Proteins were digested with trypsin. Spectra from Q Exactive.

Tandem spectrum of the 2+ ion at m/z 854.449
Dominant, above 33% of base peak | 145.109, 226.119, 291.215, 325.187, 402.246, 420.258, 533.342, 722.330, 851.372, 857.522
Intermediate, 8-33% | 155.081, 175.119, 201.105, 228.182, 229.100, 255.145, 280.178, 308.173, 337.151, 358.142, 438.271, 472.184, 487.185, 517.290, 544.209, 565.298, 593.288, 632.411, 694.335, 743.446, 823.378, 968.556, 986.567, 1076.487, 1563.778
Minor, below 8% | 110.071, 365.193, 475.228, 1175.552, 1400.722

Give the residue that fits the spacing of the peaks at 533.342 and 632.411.
For a gap of 99.069, the match is valine (V), with residue mass 99.068.

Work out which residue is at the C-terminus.
Lysine (K)

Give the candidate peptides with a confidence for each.
(itraq4)-YGPMEEPQVIEK(itraq4) 99%

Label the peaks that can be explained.
y1 +K(itraq4) (291.215) | y2 +E (420.258) | y3 +I (533.342) | y4 +V (632.411) | y6 +PQ (857.522) | y7 +E (986.567) | y11 (1400.722) | b1 +(itraq4)-Y (308.173) | b2 +G (365.193) | b4 +PM (593.288) | b5 +E (722.330) | b6 +E (851.372) | b8 +PQ (1076.487) | b9 +V (1175.552) | y2-H2O (402.246) | y5-NH3 (743.446) | y7-H2O (968.556) | a1 (280.178) | a5 (694.335) | a6 (823.378) | int(GP) (155.081) | int(PM-CO) (201.105) | int(PQ) (226.119) | int(PM) (229.100) | int(PQV) (325.187) | int(PME) (358.142) | int(PQVI) (438.271) | int(PMEE) (487.185) | intact tag (145.109)